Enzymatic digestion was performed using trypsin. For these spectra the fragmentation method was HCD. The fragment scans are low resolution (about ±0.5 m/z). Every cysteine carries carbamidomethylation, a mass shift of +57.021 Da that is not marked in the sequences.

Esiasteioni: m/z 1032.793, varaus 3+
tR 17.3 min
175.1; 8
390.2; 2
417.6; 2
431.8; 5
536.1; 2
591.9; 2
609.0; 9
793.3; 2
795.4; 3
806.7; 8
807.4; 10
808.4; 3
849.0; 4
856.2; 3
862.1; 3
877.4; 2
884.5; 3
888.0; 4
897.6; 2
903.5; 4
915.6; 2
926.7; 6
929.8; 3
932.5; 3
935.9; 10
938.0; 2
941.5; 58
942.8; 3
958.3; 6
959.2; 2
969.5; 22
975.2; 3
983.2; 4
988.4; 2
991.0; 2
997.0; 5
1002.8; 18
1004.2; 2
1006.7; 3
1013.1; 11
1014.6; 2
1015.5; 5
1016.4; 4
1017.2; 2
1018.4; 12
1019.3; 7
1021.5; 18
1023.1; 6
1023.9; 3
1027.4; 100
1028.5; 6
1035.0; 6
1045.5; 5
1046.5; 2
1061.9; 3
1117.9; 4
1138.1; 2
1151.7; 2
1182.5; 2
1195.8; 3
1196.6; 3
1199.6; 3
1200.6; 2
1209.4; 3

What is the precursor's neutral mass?
Subtract 1.00728 from the m/z and multiply the result by 3: 3095.357 Da.

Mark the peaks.
175.1	y1 +R
795.4	y6
1045.5	y8 +SY
1182.5	y9 +H
884.5	y16++
1117.9	y21++
609.0	b10++
1151.7	b21++
1018.4	b19-NH3++
1046.5	y8 isotope

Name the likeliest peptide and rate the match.
1. CDNCRRPGAELGPEGSTGHSYNQYSQR (99%)

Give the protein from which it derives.
Fibronectin (FN1, A0A8D1VDG8), residues 2422 to 2448 (shared; other genes: 4).